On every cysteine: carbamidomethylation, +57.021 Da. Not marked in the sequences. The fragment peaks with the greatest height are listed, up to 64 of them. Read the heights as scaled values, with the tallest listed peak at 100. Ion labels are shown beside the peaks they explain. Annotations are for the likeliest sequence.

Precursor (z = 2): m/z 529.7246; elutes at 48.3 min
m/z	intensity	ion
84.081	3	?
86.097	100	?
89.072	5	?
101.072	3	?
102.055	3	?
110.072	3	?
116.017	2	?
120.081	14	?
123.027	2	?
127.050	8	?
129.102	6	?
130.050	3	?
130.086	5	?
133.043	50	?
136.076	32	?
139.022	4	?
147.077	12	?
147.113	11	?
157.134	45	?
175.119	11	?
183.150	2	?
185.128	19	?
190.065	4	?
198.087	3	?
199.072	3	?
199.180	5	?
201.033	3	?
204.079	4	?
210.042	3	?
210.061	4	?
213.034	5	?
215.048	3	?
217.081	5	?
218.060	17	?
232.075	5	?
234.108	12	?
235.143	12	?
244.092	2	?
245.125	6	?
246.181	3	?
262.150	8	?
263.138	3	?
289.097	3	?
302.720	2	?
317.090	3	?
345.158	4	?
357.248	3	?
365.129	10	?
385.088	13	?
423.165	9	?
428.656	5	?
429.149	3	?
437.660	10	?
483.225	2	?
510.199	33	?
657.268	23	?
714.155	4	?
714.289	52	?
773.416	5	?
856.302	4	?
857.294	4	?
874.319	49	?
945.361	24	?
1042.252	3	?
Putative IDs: no confident match
Neutral mass: 1057.435 Da

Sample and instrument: Species listed for the study: Caenorhabditis elegans and Homo sapiens. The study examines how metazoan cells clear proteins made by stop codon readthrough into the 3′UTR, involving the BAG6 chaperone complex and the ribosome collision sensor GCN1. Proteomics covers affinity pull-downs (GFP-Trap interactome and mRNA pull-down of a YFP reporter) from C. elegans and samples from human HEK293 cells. Cleavage enzyme: trypsin. These are HCD spectra acquired on Q Exactive HF.